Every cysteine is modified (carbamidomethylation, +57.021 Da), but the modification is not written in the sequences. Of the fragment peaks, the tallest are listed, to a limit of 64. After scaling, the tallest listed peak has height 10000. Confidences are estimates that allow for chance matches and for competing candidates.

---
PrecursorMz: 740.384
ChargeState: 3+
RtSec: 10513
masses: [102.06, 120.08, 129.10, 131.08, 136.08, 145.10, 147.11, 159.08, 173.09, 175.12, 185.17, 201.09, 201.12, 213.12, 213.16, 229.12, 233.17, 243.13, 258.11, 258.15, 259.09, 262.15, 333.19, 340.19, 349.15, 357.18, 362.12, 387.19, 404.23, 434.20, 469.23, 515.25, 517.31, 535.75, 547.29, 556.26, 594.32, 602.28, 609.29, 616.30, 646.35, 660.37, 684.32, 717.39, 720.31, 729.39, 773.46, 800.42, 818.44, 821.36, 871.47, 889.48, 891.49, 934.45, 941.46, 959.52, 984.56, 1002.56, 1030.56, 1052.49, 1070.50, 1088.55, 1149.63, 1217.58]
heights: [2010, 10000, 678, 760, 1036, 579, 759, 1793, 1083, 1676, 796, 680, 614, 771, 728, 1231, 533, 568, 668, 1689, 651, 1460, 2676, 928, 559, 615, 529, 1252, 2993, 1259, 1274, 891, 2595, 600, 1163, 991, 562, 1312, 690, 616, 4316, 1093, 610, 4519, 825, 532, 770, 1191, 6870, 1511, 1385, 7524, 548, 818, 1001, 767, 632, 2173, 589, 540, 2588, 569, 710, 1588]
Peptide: SAVEQSPLEEFLATAELAGTR 0.90
Modifications: none | Chemical formula: C96H155N25O35 | Monoisotopic mass: 2218.1117 Da | Explained intensity: 76% | Bond coverage: 16 of 20 | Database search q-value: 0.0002 | Protein: Large subunit GTPase 1 homolog (LSG1, Q5ZJD3) | Organism: Gallus gallus | Precursor neutral mass: 2218.130 Da | Residues whose order the peaks leave open: S1-A2, P7-E9, G19-T20
Identified fragments: y1 175.12, y3 333.19, y4 404.23, y5 517.31, y6 646.35, y7 717.39, y8 818.44, y9 889.48, y10 1002.56, y11 1149.63, b2 159.08, b3 258.15, b4 387.19, b5 515.25, b6 602.28, b9 941.46, b10 1070.50, b11 1217.58, y9-H2O 871.47, y10-H2O 984.56, b10-H2O 1052.49, a2 131.08, internal-AT-CO 145.10, internal-AT 173.09, internal-AE 201.09, internal-VE-CO 201.12, internal-VE 229.12, internal-LE 243.13, internal-EQ 258.11, internal-PLE 340.19, internal-VEQ 357.18, internal-PLEE 469.23, internal-PLEEF 616.30, internal-PLEEFL 729.39, imm E 102.06, imm F 120.08
Probably co-isolated: VLSTSTDLEAAVADALLLGDSR, 3+, precursor 739.73. Ions: b2 213.16, y2 262.15, y4 434.20, y5 547.29, y6 660.37, y7 773.46, y9 959.52, y10 1030.56, b11 1088.55

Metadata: Conditions of this sample: organism: Gallus gallus; fraction: high-pH fraction 7. Proteins were proteolysed with trypsin. MS instrument: Q Exactive | fragmentation: HCD.